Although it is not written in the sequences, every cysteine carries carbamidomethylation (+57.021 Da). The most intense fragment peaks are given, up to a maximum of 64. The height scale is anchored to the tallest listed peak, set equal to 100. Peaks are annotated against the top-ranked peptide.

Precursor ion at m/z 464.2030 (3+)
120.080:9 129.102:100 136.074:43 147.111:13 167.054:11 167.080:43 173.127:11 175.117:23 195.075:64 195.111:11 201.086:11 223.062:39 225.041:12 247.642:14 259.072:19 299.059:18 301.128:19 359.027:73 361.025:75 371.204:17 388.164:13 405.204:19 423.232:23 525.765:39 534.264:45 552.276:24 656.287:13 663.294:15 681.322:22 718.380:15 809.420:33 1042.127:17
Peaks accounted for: 120.08: F immonium, 175.12: y(1)+, 259.07: b(2)-H2O+, 405.20: y(6)++, 423.23: y(3)+, 534.26: y(4)-H2O+, 552.28: y(4)+, 681.32: y(5)+, 809.42: y(6)+
Best hit: EM(ox)ASM(ox)KEEFTR (high)
Chemical formula: C56H91N15O22S2
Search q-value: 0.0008
From protein: Myosin-7 (MYH7, P12883)
Order not fixed by the main ion series: E1-M5, F9-T10

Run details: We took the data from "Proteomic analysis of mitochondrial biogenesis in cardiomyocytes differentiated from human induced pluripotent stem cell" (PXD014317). Species in the dataset: Homo sapiens and Mus musculus. The sample: material: iPSC-derived cardiomyocytes; time: day 115 of differentiation; extract: mitochondria-enriched protein extract. Enzymatic digestion was performed using trypsin. Tandem mass spectra were obtained on Q Exactive.